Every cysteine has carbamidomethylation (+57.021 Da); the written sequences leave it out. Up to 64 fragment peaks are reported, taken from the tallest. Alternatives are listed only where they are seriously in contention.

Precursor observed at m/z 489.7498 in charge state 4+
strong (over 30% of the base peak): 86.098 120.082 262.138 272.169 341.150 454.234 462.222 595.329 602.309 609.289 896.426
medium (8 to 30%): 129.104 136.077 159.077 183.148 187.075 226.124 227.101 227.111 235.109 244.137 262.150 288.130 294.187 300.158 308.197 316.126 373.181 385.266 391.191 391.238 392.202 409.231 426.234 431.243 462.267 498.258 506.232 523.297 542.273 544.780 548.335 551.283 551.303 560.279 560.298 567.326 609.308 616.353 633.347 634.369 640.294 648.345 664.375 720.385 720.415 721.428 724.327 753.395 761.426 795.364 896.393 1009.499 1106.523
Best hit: DAIPENLPPLTADFAEDK 0.99
Modified residues: none; Theoretical neutral mass: 1954.9524 Da; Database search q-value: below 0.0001; Protein match: Albumin (ALB, P02769); Protein's organism: Bos taurus; Precursor neutral mass: 1954.970 Da; Stretches of unproven order: D1-A2, P4-N6, D17-K18
Assignments:
341.15 → int(PEN)
86.10 → imm(L/I)
602.31 → y11^2
462.22 → y4
120.08 → imm(F)
454.23 → int(IPEN)
262.14 → y2
609.29 → y5
795.36 → y7
724.33 → y6
300.16 → b3
1009.50 → y9
187.08 → b2
640.29 → b6
753.40 → b7
391.19 → y3
896.39 → y8
551.28 → int(PENLP)
308.20 → int(LPP)
159.08 → a2
498.26 → int(PLTAD)
373.18 → y3-H2O
129.10 → y1-H2O
544.78 → y10-H2O^2
1106.52 → y10

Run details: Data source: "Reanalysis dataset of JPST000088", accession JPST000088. Derived from Homo sapiens. Proteins were cut into peptides with trypsin. Instrument used: TripleTOF 5600.